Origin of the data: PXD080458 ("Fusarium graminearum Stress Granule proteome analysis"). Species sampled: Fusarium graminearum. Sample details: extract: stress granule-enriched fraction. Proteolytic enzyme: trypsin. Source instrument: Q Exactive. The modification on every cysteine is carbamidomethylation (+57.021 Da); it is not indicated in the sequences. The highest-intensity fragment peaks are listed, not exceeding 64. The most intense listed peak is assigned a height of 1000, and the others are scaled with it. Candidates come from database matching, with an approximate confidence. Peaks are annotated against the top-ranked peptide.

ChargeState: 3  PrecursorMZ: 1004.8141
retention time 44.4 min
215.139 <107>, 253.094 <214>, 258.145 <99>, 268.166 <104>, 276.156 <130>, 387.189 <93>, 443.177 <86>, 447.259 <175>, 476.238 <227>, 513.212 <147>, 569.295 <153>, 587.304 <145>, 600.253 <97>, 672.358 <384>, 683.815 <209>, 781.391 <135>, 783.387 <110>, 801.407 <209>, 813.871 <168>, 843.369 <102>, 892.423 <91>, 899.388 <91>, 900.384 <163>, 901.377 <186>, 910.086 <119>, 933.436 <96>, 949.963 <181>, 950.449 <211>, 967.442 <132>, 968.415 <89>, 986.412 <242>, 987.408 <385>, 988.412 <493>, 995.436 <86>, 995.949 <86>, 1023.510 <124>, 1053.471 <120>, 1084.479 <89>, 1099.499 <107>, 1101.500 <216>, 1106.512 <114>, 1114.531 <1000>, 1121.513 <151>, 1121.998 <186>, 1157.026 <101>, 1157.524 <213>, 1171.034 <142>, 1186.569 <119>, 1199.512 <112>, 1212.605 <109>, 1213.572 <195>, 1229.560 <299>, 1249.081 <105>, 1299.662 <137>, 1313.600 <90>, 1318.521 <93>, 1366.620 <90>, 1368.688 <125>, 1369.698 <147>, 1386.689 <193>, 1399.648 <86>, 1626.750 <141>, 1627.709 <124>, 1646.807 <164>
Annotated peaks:
  276.156 y2+
  476.238 y4+
  672.358 y6+
  801.407 y7+
  1114.531 y10+
  1229.560 y11+
  1366.620 y12+
  683.815 y12++
  1626.750 y14+
  813.871 y14++
  1121.513 y19++
  1157.026 y20++
  1213.572 y21++
  1249.081 y22++
  1313.600 y23++
  1399.648 y25++
  933.436 y25+++
  215.139 b2+
  587.304 b6+
  1023.510 b10+
  1186.569 b11+
  1299.662 b12+
  1386.689 b13+
  1646.807 b15+
  892.423 b16++
  949.963 b17++
  1106.512 b20++
  1171.034 b21++
  258.145 y2-H2O+
  387.189 y3-H2O+
  783.387 y7-H2O+
  899.388 y8-NH3+
  268.166 b3-H2O+
  569.295 b6-H2O+
  1368.688 b13-H2O+
  253.094 internal HD
  443.177 internal PTDE
  513.212 internal PYHD
  1157.524 y20++ 13C
  1369.698 b13-H2O+ 13C
Likeliest peptide: ITATEALAHDYLSPYHDPTDEPVAEEK [strong, 90%]
Mods: none
Monoisotopic mass: 3011.4036 Da
Precursor mass error: +5.6 ppm
Intensity explained: 64%
Bonds covered: 17 of 26
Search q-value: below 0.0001
Protein's organism: Gibberella zeae